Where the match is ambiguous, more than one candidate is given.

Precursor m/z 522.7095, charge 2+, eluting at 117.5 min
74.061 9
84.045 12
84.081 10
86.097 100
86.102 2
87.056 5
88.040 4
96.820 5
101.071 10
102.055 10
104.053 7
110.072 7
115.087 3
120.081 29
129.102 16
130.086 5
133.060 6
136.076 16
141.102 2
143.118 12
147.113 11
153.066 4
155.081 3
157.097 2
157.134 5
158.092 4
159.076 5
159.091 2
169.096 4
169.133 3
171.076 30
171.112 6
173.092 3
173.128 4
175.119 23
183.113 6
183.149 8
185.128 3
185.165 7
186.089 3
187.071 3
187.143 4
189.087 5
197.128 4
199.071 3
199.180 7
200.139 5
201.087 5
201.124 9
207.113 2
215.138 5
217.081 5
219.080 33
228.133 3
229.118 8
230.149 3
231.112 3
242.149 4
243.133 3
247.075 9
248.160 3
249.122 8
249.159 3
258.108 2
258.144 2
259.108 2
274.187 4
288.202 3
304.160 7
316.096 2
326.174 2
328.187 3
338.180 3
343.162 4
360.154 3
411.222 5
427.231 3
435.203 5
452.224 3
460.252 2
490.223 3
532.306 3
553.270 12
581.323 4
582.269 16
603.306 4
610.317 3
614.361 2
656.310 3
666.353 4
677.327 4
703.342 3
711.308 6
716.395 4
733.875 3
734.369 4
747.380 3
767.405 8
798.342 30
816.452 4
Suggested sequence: DMSEFMER
Chance of being right: 99%
Mods: none; Molecular formula: C42H65N11O16S2; Calculated mass: 1043.4052 Da; Mass error: -0.7 ppm; Share of listed intensity explained: 28%; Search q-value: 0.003; Observed mass: 1043.404 Da; Specificity: one end was not made by the enzyme
Peaks accounted for:
175.119: y1
304.160: y2
435.203: y3
582.269: y4
711.308: y5
798.342: y6
247.075: b2
158.092: y1-17
316.096: b3-18
88.040: a1
219.080: a2
84.045: immonium E-18
102.055: immonium E
104.053: immonium M
120.081: immonium F

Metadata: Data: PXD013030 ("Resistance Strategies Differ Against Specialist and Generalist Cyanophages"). Recorded for this sample: organism: Synechococcus; treatment: cyanophage infection. The peptides come from proteins digested with trypsin. The instrument in this experiment was Q Exactive; ions were fragmented by HCD.